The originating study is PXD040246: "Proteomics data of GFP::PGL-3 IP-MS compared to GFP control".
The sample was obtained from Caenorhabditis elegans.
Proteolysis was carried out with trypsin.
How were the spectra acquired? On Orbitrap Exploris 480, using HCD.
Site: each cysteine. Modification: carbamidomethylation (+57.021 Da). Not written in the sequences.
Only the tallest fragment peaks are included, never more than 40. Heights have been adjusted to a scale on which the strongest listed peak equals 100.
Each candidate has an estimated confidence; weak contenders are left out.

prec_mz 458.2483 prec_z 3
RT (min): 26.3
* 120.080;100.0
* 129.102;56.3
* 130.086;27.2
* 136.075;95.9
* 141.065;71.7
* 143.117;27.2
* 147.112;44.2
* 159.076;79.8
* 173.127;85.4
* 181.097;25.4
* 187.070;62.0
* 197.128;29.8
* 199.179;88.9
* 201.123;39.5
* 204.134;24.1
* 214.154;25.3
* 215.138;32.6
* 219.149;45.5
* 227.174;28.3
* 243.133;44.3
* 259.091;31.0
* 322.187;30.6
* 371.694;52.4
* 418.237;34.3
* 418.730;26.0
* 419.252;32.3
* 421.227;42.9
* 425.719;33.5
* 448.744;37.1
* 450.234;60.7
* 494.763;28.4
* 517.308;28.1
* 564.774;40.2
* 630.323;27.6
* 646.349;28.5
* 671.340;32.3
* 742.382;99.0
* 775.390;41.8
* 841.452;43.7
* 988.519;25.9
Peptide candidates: {"LLEELEEGQKGK": "99%"}
Modified residues: none
Backbone bonds with an ion: 7 of 11
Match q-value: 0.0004
Source protein: Ubiquitin-conjugating enzyme E2 variant 1 (uev-1, O45495)
Residues: 10-21
Species: Caenorhabditis elegans
Neutral mass: 1371.723 Da
Annotated peaks: 129.102: y1-H2O+, 130.086: y1-NH3+, 147.112: y1+, 199.179: a2+, 204.134: y2+, 227.174: b2+, 517.308: y5+, 564.774: y10-H2O++, 630.323: y11++, 646.349: y6+, 775.390: y7+